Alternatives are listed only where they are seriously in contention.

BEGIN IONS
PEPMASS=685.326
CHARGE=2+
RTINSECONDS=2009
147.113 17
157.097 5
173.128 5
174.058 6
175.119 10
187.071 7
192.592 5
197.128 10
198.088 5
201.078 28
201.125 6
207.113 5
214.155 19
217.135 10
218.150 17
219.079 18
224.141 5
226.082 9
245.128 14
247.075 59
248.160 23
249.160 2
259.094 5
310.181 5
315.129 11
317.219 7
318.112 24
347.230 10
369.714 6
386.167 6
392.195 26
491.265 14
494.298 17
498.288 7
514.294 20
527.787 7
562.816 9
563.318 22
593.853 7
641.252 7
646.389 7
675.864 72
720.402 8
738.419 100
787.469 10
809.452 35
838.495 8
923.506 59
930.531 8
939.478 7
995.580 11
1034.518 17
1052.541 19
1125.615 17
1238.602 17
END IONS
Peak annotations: 738.42 (y(6)+), 247.08 (b(2)+), 923.51 (y(8)+), 809.45 (y(7)+), 392.20 (int. PFF), 318.11 (b(3)+), 248.16 (y(2)+), 1052.54 (y(9)+), 219.08 (a(2)+), 1034.52 (y(9)-H2O+), 147.11 (y(1)+), 1238.60 (y(11)+), 494.30 (y(4)+), 245.13 (int. PF), 491.27 (int. PFFV), 315.13 (int. AEN), 347.23 (y(3)+), 217.14 (int. PF-CO), 720.40 (y(6)-H2O+), 187.07 (int. DA), 386.17 (int. AENA), 369.71 (y(6)++), 201.13 (int. VT), 173.13 (int. VT-CO)
Top candidate: MDAENAPFFVTK
Assignment confidence: 99%
Also possible: none in contention
Calculated monoisotopic mass: 1368.6384 Da
Intensity explained: 59%
Cleavages seen: 10 of 11
Protein match: Thioredoxin domain-containing protein PLP3B (PLP3B, Q8LCV1)
Neutral mass: 1368.637 Da

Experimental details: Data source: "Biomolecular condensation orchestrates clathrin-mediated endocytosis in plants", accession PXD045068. Sample origin: Arabidopsis thaliana. Experimental condition: strain: PSB-D; material: cell suspension culture. Proteins were digested with trypsin. Tandem mass spectra were obtained on Q Exactive.